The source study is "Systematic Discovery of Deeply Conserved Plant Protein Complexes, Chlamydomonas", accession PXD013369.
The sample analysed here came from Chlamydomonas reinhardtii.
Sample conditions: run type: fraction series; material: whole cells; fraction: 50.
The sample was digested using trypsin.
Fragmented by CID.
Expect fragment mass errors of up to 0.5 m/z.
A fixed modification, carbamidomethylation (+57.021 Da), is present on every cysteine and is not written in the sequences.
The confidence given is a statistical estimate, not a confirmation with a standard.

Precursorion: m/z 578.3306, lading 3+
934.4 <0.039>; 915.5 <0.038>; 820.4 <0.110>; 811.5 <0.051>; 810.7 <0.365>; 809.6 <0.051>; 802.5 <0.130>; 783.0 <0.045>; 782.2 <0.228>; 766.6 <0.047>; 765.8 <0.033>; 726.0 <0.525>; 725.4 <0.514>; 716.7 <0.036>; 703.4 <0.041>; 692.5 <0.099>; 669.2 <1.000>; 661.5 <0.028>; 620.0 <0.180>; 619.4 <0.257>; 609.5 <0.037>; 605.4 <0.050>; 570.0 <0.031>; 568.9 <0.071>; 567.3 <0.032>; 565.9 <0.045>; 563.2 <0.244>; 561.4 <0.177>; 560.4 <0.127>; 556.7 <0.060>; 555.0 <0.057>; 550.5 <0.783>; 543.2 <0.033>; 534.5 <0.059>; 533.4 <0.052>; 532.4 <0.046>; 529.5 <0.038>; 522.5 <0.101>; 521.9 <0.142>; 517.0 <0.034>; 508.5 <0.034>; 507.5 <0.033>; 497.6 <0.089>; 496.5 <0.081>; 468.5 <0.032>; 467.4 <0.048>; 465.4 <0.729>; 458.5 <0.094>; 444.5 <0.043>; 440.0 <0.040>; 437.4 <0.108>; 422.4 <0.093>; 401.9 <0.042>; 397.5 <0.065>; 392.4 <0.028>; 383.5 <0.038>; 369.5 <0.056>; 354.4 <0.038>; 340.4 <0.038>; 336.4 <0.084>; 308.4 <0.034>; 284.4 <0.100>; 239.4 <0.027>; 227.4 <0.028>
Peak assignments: [(497.6, "y9^2"), (563.2, "y10^2"), (619.4, "y11^2"), (669.2, "y12^2"), (725.4, "y13^2"), (782.2, "y14^2"), (521.9, "y14^3"), (810.7, "y15^2"), (284.4, "b3"), (397.5, "b4"), (496.5, "b5"), (609.5, "b6")]
Peptide call: LGIIVLMDIVHSHASK
Certainty: 0.99
Formula: C78H133N21O21S; Monoisotopic mass: 1731.9706 Da; Precursor mass error: -0.3 ppm; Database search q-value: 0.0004